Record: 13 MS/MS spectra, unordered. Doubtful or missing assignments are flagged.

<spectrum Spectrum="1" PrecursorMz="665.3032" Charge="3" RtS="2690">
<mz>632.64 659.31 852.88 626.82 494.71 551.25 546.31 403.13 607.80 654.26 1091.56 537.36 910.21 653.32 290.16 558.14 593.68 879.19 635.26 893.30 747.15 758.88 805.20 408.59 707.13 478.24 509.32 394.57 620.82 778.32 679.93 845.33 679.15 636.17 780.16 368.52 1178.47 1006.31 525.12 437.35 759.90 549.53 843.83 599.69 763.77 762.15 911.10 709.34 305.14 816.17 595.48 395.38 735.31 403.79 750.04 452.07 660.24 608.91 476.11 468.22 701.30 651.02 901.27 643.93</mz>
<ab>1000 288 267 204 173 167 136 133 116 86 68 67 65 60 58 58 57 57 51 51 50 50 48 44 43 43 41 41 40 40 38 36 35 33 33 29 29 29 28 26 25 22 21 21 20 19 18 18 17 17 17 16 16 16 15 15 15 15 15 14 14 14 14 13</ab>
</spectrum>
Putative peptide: [TMT6plex]-HTGPNS[Phospho]PDTANDGFVR - fairly confident, 95%
Modified residues: a TMT 6/10/11-plex tag on the N-terminus and phosphorylation on S6; Order not shown by the fragments: H1-T2, P4-S6, P7-D8, A10-D12, G13-R16
Identified fragments: {"403.13": "y3-18 or b6-98^2+", "478.24": "y4", "509.32": "b8-98^2+", "525.12": "b3", "546.31": "y10^2+", "558.14": "b8^2+", "632.64": "prec-98^3+", "659.31": "prec-18^3+", "758.88": "b12^2+", "763.77": "y14^2+", "778.32": "y7", "1091.56": "y10"}

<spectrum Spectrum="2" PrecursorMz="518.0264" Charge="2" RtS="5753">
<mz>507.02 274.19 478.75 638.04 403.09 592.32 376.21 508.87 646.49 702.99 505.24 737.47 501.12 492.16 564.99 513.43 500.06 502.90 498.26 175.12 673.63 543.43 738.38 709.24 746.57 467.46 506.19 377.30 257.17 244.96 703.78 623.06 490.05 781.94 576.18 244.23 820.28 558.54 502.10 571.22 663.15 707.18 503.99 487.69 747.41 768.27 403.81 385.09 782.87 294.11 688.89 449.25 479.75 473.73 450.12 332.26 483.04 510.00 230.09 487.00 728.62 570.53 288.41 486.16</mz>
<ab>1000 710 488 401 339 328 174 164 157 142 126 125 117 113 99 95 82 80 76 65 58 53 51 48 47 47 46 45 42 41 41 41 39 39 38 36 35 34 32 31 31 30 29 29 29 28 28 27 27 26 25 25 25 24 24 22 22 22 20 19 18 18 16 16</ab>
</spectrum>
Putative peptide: not identified

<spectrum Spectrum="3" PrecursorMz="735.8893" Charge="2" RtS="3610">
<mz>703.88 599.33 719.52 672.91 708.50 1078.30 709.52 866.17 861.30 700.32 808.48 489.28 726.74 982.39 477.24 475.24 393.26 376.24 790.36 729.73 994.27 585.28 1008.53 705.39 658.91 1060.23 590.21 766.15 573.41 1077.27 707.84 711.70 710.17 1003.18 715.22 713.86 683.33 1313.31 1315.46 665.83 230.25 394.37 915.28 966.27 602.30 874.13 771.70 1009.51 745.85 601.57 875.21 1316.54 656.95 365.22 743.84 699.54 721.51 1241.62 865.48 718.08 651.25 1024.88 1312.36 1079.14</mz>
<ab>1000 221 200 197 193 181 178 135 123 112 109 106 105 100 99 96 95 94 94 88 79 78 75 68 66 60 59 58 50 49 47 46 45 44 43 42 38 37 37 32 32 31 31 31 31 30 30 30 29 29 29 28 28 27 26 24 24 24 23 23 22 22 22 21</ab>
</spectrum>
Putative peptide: [TMT6plex]-YEEDLDTK[TMT6plex] - leaning, 70%
Identified fragments: {"365.22": "a1", "376.24": "y1", "393.26": "b1", "394.37": "b1 isotope", "475.24": "y6^2+", "477.24": "y2", "651.25": "b3", "705.39": "y4", "726.74": "prec-18^2+", "766.15": "b4", "861.30": "b5-18", "994.27": "b6", "1078.30": "y7", "1079.14": "y7 isotope"}

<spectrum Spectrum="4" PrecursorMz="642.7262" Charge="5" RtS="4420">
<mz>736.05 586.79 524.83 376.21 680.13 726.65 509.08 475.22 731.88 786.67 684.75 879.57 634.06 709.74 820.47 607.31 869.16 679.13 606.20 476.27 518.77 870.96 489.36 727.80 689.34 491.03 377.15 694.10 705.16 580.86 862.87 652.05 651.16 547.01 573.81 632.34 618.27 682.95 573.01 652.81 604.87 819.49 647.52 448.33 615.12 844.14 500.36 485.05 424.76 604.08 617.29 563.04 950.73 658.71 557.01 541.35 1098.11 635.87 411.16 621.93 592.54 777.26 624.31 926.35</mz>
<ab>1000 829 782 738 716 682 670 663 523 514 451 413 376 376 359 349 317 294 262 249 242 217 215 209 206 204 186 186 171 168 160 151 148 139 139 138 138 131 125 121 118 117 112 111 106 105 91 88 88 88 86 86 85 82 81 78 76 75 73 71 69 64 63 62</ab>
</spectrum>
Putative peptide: no confident match

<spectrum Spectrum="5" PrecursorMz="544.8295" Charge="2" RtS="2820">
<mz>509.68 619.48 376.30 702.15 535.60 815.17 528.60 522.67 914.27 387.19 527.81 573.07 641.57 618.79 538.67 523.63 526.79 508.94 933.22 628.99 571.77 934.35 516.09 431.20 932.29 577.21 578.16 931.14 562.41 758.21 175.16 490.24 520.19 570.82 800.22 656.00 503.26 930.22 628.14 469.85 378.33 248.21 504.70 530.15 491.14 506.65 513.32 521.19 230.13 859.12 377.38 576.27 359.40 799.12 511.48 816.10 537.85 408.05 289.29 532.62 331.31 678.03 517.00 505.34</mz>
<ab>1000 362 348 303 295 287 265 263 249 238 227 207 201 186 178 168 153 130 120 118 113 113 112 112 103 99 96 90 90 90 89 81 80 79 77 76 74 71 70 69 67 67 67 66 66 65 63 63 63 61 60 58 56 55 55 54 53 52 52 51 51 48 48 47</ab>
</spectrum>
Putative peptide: [TMT6plex]-TLEEIVR - doubtful, 35%
Identified fragments: {"387.19": "y3", "516.09": "y4", "517.00": "y4 isotope", "535.60": "prec-18^2+", "573.07": "b3", "628.14": "y5-17", "702.15": "b4", "758.21": "y6", "815.17": "b5", "816.10": "b5 isotope", "914.27": "b6"}

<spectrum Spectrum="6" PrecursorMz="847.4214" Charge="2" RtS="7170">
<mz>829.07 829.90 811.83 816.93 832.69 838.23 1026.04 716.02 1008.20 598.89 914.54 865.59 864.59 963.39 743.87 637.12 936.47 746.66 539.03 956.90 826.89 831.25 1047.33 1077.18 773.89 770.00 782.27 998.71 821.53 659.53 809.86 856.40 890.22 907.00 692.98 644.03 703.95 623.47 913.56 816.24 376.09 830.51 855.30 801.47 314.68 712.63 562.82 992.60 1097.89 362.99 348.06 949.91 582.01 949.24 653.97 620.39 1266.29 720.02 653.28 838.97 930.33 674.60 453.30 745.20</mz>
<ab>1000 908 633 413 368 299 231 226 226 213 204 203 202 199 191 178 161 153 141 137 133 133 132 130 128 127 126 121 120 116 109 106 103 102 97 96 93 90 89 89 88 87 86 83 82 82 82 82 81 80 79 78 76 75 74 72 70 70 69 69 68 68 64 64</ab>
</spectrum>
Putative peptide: unknown

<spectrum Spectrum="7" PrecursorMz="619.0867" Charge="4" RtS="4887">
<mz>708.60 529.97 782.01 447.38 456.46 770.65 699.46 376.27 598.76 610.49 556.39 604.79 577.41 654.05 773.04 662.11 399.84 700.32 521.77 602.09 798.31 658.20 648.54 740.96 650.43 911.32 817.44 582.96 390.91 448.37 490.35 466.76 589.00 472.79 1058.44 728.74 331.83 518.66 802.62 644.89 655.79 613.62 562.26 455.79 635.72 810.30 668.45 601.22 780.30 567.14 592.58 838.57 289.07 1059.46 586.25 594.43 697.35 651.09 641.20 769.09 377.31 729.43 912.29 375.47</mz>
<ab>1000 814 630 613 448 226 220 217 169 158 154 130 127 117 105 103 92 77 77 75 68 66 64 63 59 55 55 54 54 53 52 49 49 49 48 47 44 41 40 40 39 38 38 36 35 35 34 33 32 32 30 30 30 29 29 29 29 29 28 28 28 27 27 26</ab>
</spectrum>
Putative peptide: not identified

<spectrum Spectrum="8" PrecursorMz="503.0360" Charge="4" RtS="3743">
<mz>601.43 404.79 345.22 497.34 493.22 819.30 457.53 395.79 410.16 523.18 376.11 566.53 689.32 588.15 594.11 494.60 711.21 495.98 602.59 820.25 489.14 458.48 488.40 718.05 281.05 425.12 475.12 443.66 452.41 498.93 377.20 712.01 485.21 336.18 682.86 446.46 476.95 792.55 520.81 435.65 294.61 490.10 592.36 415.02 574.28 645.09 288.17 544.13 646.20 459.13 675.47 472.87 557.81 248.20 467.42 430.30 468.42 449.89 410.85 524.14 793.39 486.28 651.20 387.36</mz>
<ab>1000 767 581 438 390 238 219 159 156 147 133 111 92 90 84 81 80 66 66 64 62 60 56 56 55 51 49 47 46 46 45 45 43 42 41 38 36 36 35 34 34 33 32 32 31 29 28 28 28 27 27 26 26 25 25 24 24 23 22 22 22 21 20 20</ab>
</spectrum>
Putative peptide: no reliable match

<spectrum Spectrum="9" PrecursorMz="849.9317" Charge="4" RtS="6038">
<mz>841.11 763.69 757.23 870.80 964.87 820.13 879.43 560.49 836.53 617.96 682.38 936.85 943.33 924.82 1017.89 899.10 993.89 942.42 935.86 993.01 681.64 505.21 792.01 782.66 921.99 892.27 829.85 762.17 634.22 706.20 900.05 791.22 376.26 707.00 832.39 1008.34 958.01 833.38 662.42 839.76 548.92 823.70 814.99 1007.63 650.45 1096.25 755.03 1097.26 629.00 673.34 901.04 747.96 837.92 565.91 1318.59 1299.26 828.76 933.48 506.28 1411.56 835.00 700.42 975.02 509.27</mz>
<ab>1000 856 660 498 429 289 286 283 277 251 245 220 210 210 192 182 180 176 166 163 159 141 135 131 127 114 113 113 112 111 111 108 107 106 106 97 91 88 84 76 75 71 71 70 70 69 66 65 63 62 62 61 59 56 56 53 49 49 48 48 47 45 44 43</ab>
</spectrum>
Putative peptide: unidentified

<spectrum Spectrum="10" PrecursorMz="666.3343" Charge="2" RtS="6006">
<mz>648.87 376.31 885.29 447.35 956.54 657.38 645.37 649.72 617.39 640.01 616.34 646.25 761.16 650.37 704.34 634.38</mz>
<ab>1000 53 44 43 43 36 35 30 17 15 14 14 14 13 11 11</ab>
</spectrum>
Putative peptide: unknown

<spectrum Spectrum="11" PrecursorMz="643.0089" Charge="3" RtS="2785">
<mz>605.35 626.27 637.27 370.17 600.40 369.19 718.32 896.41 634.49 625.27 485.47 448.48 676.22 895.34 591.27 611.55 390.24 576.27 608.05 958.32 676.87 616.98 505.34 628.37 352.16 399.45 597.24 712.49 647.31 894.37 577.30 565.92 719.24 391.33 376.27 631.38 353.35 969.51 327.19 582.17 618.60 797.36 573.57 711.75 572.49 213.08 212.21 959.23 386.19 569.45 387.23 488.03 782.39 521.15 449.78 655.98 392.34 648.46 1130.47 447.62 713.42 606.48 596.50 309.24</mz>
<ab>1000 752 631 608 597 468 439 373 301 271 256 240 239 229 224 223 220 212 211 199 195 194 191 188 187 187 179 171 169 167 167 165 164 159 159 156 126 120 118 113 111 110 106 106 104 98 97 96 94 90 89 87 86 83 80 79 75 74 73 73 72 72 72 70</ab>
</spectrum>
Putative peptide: not identified

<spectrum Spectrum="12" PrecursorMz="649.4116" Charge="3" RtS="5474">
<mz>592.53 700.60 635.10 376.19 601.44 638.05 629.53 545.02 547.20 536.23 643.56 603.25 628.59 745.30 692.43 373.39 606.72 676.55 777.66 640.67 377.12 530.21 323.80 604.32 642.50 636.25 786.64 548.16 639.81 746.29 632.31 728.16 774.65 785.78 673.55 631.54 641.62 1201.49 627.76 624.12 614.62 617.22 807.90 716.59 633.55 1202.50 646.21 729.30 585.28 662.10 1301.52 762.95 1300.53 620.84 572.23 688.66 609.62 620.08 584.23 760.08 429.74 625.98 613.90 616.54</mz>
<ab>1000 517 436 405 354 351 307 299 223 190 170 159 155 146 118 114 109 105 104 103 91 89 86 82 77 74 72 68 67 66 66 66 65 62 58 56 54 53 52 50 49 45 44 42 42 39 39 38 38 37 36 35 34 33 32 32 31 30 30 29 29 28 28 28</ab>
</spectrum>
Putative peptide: none found

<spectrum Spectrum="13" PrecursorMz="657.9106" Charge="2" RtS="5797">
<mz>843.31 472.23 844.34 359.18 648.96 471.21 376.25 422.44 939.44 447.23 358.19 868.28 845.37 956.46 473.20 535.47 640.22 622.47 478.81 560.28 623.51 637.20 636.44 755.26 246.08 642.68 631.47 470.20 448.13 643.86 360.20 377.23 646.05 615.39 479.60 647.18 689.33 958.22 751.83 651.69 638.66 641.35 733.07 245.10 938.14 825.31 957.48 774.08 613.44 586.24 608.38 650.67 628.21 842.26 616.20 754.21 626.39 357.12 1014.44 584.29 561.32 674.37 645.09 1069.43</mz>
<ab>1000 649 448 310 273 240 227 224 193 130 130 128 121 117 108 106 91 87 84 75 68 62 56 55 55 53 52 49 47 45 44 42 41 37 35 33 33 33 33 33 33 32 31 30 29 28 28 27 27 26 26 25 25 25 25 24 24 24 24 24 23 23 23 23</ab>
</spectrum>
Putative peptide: [TMT6plex]-AGLQATPAK[TMT6plex] - tentative, 40%
Identified fragments: {"358.19": "b2 or y1-18", "359.18": "y5^2+ or y1-17", "376.25": "y1", "377.23": "y1 isotope", "447.23": "y2", "448.13": "y2 isotope", "471.21": "b3", "628.21": "y4-17", "648.96": "prec-18^2+", "868.28": "b7", "939.44": "b8", "1014.44": "y8"}

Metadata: Sample species: Mus musculus. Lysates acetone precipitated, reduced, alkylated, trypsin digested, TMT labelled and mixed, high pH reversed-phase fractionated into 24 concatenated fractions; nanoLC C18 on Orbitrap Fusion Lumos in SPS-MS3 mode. Proteins were subjected to digestion with trypsin. Spectra were acquired by CID fragmentation. Fragment tolerance: 0.5 m/z.